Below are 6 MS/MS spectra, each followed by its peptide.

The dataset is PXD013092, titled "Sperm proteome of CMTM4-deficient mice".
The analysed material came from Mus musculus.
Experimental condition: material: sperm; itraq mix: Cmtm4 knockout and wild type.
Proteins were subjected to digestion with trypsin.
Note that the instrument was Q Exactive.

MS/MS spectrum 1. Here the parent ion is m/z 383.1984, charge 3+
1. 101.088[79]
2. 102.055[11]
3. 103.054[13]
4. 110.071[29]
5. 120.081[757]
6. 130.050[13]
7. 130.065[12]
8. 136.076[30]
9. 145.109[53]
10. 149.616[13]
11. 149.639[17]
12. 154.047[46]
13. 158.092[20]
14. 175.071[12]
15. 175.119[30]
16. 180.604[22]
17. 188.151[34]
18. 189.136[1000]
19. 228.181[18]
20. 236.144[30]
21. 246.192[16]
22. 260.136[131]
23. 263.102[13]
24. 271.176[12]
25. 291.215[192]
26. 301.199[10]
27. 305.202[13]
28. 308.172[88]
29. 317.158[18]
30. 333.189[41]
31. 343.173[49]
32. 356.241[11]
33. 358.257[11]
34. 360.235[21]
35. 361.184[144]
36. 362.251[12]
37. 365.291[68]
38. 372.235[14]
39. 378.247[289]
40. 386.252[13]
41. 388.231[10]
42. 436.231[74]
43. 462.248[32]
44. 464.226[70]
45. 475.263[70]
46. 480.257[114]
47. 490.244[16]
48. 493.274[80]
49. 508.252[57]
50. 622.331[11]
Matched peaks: [(291.215, "y1 +K[iTRAQ4plex]"), (378.247, "y2 +S"), (493.274, "y3 +D"), (260.136, "b1 +[iTRAQ4plex]-D"), (361.184, "b2 +T"), (508.252, "b3 +F"), (360.235, "y2-H2O"), (475.263, "y3-H2O"), (622.331, "y4-H2O"), (343.173, "b2-H2O"), (490.244, "b3-H2O"), (333.189, "a2"), (480.257, "a3"), (263.102, "internal FD"), (120.081, "immonium F"), (145.109, "tag ion")]
Hits:
- [iTRAQ4plex]-DTFFDSK[iTRAQ4plex], very high, 99%
PTMs: an iTRAQ 4-plex tag on the N-terminus and an iTRAQ 4-plex tag on K7 | Theoretical neutral mass: 1146.5801 Da | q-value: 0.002 | Protein's organism: Mus musculus | Order not fixed by the main ion series: none

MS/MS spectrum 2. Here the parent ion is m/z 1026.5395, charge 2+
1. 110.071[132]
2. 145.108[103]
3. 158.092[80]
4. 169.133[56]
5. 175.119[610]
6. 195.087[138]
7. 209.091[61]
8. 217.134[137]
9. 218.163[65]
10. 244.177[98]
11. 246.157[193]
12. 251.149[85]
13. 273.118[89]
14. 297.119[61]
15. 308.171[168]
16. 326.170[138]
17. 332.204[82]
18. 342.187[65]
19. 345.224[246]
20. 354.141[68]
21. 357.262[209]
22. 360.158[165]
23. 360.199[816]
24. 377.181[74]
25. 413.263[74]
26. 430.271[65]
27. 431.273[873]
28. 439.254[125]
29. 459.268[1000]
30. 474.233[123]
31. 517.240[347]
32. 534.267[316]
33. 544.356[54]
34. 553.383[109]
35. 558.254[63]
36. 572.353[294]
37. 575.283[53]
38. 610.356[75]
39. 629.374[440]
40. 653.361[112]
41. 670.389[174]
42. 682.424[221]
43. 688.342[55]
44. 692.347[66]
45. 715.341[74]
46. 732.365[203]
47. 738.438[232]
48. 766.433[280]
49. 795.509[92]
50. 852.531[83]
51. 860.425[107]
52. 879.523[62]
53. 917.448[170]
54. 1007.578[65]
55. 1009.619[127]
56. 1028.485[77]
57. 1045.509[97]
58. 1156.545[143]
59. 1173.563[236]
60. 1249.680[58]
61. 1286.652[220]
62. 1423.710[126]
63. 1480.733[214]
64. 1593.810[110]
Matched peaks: [(175.119, "y1 +R"), (534.267, "y4 +PFD"), (732.365, "y6 +PT"), (860.425, "y8 +GA"), (917.448, "y9 +G"), (1045.509, "y10 +Q"), (1173.563, "y11 +Q"), (1286.652, "y12 +L"), (1423.710, "y13 +H"), (1480.733, "y14 +G"), (1593.810, "y15 +L"), (246.157, "b1 +[iTRAQ4plex]-T"), (360.199, "b2 +N"), (459.268, "b3 +V"), (572.353, "b4 +L"), (629.374, "b5 +G"), (766.433, "b6 +H"), (879.523, "b7 +L"), (1007.578, "b8 +Q"), (1249.680, "b11 +QGG"), (158.092, "y1-NH3"), (273.118, "y2-NH3"), (517.240, "y4-NH3"), (715.341, "y6-NH3"), (1028.485, "y10-NH3"), (1156.545, "y11-NH3"), (342.187, "b2-H2O"), (218.163, "a1"), (332.204, "a2"), (431.273, "a3"), (544.356, "a4"), (738.438, "a6"), (195.087, "internal GH"), (251.149, "internal HL"), (308.171, "internal LGH"), (360.158, "internal PFD"), (558.254, "internal PTPFD"), (110.071, "immonium H"), (145.108, "tag ion")]
Hits:
- [iTRAQ4plex]-TNVLGHLQQGGAPTPFDR, very high, 99%
PTMs: an iTRAQ 4-plex tag on the N-terminus | Theoretical neutral mass: 2051.0670 Da | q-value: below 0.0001 | Protein's organism: Mus musculus | Order not fixed by the main ion series: P13-T14, P15-D17

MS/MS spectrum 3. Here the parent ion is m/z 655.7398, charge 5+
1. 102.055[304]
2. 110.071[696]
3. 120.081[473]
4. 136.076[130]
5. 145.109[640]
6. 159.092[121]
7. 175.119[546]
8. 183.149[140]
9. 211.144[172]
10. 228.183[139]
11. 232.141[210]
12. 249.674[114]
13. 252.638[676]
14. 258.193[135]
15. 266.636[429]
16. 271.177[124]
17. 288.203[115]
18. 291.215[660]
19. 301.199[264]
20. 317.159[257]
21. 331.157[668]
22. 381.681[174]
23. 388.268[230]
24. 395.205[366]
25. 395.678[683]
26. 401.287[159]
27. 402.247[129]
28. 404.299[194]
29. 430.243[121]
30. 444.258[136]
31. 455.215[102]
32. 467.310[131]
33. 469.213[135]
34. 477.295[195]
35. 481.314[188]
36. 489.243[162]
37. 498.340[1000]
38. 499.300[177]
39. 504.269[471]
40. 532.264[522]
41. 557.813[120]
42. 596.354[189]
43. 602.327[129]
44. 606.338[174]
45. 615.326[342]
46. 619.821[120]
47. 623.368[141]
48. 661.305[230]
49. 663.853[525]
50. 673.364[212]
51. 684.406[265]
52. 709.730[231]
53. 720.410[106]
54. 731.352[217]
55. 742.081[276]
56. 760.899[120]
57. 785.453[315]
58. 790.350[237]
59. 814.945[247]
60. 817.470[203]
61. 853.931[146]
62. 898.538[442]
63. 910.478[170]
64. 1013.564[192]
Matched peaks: [(175.119, "y1 +R"), (288.203, "y2 +I"), (401.287, "y3 +L"), (498.340, "y4 +P"), (249.674, "y4(2+)"), (684.406, "y6 +GE"), (785.453, "y7 +T"), (898.538, "y8 +I"), (1013.564, "y9 +D"), (814.945, "y13(2+)"), (709.730, "y16(3+) +PK[iTRAQ4plex]E"), (742.081, "y17(3+) +P"), (232.141, "b1 +[iTRAQ4plex]-S"), (395.205, "b2 +Y"), (532.264, "b3 +H"), (266.636, "b3(2+)"), (661.305, "b4 +E"), (331.157, "b4(2+)"), (790.350, "b5 +E"), (395.678, "b5(2+)"), (469.213, "b6(2+) +F"), (271.177, "y2-NH3"), (481.314, "y4-NH3"), (504.269, "a3"), (183.149, "internal PL-CO"), (211.144, "internal PL"), (402.247, "internal K[iTRAQ4plex]E"), (467.310, "internal PPK[iTRAQ4plex]"), (499.300, "internal PK[iTRAQ4plex]E"), (596.354, "internal PPK[iTRAQ4plex]E"), (731.352, "internal PMK[iTRAQ4plex]DD"), (102.055, "immonium E"), (110.071, "immonium H"), (120.081, "immonium F"), (136.076, "immonium Y"), (145.109, "tag ion")]
Hits:
- [iTRAQ4plex]-SYHEEFNPPK[iTRAQ4plex]EPMK[iTRAQ4plex]DDITGEPLIR, very high, 99%
PTMs: an iTRAQ 4-plex tag on the N-terminus, an iTRAQ 4-plex tag on K10 and an iTRAQ 4-plex tag on K14 | Theoretical neutral mass: 3273.6705 Da | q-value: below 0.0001 | Protein's organism: Mus musculus | Order not fixed by the main ion series: P9-E11, P12-D15, G19-E20

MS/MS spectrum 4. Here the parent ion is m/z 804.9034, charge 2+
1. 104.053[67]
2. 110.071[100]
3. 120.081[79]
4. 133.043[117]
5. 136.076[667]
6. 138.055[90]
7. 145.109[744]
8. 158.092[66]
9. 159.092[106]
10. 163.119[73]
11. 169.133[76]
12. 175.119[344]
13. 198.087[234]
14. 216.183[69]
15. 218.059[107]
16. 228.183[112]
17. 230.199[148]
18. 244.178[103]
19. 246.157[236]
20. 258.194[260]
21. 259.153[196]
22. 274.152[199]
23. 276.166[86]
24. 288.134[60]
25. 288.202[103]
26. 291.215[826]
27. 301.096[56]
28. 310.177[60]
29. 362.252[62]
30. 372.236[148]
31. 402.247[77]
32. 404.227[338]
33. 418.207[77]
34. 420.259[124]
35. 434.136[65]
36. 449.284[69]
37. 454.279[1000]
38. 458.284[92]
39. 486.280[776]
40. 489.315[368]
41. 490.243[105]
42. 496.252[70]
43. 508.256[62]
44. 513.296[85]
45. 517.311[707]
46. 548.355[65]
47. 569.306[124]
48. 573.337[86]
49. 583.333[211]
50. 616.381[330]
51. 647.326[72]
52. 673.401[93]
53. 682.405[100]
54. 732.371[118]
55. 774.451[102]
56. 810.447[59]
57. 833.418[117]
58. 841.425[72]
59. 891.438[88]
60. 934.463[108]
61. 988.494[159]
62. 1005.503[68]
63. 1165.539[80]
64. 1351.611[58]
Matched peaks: [(291.215, "y1 +K[iTRAQ4plex]"), (454.279, "y2 +Y"), (569.306, "y3 +D"), (732.371, "y4 +Y"), (833.418, "y5 +T"), (934.463, "y6 +T"), (1005.503, "y7 +A"), (1165.539, "y8 +C[Carbamidomethyl]"), (1351.611, "y9 +W"), (258.194, "b1 +[iTRAQ4plex]-L"), (230.199, "a1"), (133.043, "immonium C(cam)"), (136.076, "immonium Y"), (159.092, "immonium W"), (145.109, "tag ion")]
Hits:
- [iTRAQ4plex]-LWC[Carbamidomethyl]ATTYDYK[iTRAQ4plex], very high, 99%
PTMs: an iTRAQ 4-plex tag on the N-terminus, carbamidomethylation on C3 and an iTRAQ 4-plex tag on K10 | Theoretical neutral mass: 1607.7898 Da | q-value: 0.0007 | Protein's organism: Mus musculus | Order not fixed by the main ion series: none

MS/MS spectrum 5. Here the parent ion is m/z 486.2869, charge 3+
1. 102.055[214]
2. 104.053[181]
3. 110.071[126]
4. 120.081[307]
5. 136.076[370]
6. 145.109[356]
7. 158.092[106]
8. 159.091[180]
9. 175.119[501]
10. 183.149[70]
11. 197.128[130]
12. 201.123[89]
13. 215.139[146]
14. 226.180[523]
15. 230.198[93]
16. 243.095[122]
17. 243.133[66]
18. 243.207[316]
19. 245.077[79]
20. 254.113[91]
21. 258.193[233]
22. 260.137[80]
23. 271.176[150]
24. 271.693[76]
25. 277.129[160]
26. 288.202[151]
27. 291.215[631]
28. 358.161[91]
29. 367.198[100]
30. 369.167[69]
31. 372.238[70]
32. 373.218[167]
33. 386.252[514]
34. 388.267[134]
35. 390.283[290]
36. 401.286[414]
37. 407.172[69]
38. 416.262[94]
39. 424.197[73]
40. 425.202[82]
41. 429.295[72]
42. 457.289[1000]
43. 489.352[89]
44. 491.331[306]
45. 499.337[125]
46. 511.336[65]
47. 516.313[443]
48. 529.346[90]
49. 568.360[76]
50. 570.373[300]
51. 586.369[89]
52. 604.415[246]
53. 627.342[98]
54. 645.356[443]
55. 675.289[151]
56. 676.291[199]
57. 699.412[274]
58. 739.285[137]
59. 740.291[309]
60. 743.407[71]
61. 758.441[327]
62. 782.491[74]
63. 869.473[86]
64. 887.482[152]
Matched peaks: [(175.119, "y1 +R"), (288.202, "y2 +L"), (401.286, "y3 +L"), (516.313, "y4 +D"), (645.356, "y5 +E"), (758.441, "y6 +L"), (887.482, "y7 +E"), (258.193, "b1 +[iTRAQ4plex]-I"), (386.252, "b2 +Q"), (457.289, "b3 +A"), (570.373, "b4 +I"), (699.412, "b5 +E"), (158.092, "y1-NH3"), (271.176, "y2-NH3"), (627.342, "y5-H2O"), (869.473, "y7-H2O"), (230.198, "a1"), (429.295, "a3"), (215.139, "internal IE-CO"), (243.133, "internal IE"), (245.077, "internal ED"), (358.161, "internal LED"), (102.055, "immonium E"), (145.109, "tag ion")]
Hits:
- [iTRAQ4plex]-IQAIELEDLLR, very high, 99%
PTMs: an iTRAQ 4-plex tag on the N-terminus | Theoretical neutral mass: 1455.8419 Da | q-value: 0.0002 | Protein's organism: Mus musculus | Order not fixed by the main ion series: none

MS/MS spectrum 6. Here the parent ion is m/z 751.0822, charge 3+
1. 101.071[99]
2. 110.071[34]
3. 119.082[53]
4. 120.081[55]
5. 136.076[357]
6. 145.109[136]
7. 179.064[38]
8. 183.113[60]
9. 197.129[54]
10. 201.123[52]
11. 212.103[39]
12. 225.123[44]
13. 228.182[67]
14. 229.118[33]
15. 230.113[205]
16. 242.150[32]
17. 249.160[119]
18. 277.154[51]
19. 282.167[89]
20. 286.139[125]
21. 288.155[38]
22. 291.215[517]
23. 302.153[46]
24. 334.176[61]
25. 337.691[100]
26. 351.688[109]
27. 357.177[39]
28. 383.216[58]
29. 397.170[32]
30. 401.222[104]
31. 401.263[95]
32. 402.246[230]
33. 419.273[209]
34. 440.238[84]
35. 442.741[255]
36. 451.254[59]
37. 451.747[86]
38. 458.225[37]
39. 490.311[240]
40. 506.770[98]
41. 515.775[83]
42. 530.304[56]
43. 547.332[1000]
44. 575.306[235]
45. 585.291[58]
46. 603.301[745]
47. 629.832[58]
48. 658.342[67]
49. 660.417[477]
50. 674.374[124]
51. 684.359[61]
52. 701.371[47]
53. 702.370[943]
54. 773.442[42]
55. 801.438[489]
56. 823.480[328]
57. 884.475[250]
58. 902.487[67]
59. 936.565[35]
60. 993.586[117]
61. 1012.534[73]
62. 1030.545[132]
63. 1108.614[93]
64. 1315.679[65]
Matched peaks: [(291.215, "y1 +K[iTRAQ4plex]"), (419.273, "y2 +Q"), (490.311, "y3 +A"), (547.332, "y4 +G"), (660.417, "y5 +L"), (823.480, "y6 +Y"), (936.565, "y7 +L"), (993.586, "y8 +G"), (1108.614, "y9 +D"), (282.167, "b1 +[iTRAQ4plex]-H"), (383.216, "b2 +T"), (440.238, "b3 +G"), (603.301, "b4 +Y"), (302.153, "b4(2+)"), (702.370, "b5 +V"), (351.688, "b5(2+)"), (801.438, "b6 +V"), (401.222, "b6(2+)"), (902.487, "b7 +T"), (451.747, "b7(2+)"), (1030.545, "b8 +Q"), (515.775, "b8(2+)"), (629.832, "b10(2+) +LD"), (1315.679, "b11 +G"), (658.342, "b11(2+)"), (401.263, "y2-H2O"), (402.246, "y2-NH3"), (530.304, "y4-NH3"), (585.291, "b4-H2O"), (684.359, "b5-H2O"), (884.475, "b7-H2O"), (442.741, "b7-H2O(2+)"), (1012.534, "b8-H2O"), (506.770, "b8-H2O(2+)"), (575.306, "a4"), (674.374, "a5"), (773.442, "a6"), (183.113, "internal VT-H2O"), (201.123, "internal VT"), (212.103, "internal TQ-H2O"), (229.118, "internal LD"), (230.113, "internal TQ"), (242.150, "internal QL"), (249.160, "internal LY-CO"), (277.154, "internal LY"), (286.139, "internal LDG"), (334.176, "internal GLY"), (357.177, "internal QLD"), (458.225, "internal TQLD"), (101.071, "immonium Q"), (110.071, "immonium H"), (136.076, "immonium Y"), (145.109, "tag ion")]
Hits:
- [iTRAQ4plex]-HTGYVVTQLDGLYLGAQK[iTRAQ4plex], very high, 99%
PTMs: an iTRAQ 4-plex tag on the N-terminus and an iTRAQ 4-plex tag on K18 | Theoretical neutral mass: 2250.2252 Da | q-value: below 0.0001 | Protein's organism: Mus musculus | Order not fixed by the main ion series: none